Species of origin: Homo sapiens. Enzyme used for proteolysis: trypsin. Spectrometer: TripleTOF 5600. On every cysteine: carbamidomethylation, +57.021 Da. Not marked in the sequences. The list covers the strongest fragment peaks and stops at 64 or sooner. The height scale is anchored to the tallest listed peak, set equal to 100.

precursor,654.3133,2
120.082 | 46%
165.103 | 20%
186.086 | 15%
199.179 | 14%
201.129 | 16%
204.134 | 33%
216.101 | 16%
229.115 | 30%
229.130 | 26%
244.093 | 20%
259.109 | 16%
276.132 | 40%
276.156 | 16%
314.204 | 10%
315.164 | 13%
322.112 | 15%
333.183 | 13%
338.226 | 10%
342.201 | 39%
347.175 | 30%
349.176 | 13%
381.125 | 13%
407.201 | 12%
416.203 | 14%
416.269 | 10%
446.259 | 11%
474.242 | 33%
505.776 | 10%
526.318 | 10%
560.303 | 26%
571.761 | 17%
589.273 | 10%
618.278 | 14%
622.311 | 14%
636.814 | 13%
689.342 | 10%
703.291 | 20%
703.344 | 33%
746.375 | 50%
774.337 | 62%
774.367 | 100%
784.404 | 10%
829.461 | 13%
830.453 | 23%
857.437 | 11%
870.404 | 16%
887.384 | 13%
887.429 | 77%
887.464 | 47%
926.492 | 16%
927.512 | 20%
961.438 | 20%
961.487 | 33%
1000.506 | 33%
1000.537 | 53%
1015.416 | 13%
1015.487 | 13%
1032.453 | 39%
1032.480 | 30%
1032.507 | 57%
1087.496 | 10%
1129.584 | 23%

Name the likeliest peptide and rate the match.
  FQASQGENLEGK	almost certain, 99%

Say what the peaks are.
{"y10": 1032.51, "y7": 746.38, "F immonium": 120.08, "b2": 276.13, "y2": 204.13, "b3": 347.18, "y5": 560.30, "b2-17": 259.11, "y10-17": 1015.49, "y3-18": 315.16, "y3": 333.18, "y4": 446.26, "y6": 689.34}

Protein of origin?
Pogo transposable element with ZNF domain (POGZ, Q7Z3K3), residues 1010 to 1021.